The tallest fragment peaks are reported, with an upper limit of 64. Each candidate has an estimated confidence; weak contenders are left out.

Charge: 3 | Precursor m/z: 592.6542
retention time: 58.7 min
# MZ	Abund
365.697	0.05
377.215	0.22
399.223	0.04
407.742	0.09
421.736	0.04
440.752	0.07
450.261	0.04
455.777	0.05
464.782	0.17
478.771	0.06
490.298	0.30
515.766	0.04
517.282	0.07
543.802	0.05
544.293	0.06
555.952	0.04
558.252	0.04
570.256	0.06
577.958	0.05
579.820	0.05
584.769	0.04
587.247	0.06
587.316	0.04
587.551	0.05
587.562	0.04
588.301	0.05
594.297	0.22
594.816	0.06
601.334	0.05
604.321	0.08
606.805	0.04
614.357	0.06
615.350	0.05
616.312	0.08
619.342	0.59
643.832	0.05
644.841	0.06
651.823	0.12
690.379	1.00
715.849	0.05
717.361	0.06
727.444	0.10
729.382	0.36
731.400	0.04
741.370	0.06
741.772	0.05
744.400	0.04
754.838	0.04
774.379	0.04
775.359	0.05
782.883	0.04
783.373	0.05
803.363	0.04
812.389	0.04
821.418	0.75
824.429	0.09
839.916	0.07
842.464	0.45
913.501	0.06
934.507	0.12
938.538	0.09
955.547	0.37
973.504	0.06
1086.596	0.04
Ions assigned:
y3 +TTR	377.215
y4 +I	490.298
y5 +E	619.342
y6 +A	690.379
y7 +M	821.418
y8 +L	934.507
y14 2+	824.429
b5	614.357
b6 +D	729.382
b7 +I	842.464
b7 2+	421.736
b8 +L	955.547
b9 +M	1086.596
b9 2+	543.802
b11 2+ +AE	643.832
y5-H2O	601.334
b8-NH3	938.538
ID: KKEIDDILMAEITTR 99%
Chemical formula: C76H134N20O26S
Monoisotopic mass: 1774.9499 Da
Precursor error: -5.1 ppm
Bonds covered: 9 of 14
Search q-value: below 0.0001
Measured neutral mass: 1774.941 Da
Stretches of unproven order: K2-D5, T13-R15

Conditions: Species sampled: Adineta vaga. Cleavage enzyme: trypsin. The mass spectrometer used for acquisition was timsTOF Pro.